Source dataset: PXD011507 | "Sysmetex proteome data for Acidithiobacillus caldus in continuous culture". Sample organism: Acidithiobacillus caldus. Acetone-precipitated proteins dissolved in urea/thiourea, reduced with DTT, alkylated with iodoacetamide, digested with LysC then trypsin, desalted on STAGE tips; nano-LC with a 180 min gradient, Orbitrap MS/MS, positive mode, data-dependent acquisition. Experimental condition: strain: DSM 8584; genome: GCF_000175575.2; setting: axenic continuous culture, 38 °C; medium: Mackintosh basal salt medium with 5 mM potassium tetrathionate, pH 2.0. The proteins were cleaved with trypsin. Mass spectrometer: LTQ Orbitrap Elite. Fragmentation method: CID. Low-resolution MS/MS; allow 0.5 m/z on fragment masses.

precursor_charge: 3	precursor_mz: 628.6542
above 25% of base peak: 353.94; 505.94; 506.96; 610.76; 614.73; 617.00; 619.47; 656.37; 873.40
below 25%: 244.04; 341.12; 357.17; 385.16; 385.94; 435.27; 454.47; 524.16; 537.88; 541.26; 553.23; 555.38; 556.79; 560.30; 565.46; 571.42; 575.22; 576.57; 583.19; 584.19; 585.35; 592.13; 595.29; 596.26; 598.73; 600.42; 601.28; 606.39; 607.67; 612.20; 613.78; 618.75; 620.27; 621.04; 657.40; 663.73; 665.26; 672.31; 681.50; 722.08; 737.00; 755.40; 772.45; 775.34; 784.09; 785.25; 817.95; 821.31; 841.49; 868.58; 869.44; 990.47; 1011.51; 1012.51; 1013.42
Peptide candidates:
1. ANANAVASSDNNVTPLTPK - 90%
Mods: none
Elemental formula: C78H130N24O30
Theoretical neutral mass: 1882.9385 Da
Error: +1.2 ppm
Intensity explained: 23%
Bond coverage: 8 of 18
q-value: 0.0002
Protein: Uncharacterized protein (BAE27_08040, A0A1E7YMT1)
Species: Acidithiobacillus caldus
Precursor neutral mass: 1882.941 Da
Residues whose order the peaks leave open: A1-A5, S8-N11, P15-T17, P18-K19
Fragment ions:
ion	m/z
y2	244.04
y8 2+	435.27
b6-NH3	524.16
b6	541.26
y5	555.38
b12 2+	565.46
b7-NH3	595.29
b7	612.20
b13 2+	614.73
y6	656.37
y6 isotope	657.40
b14 2+	665.26
y13 2+	672.31
y14 2+	722.08
y7	755.40
b17 2+	821.31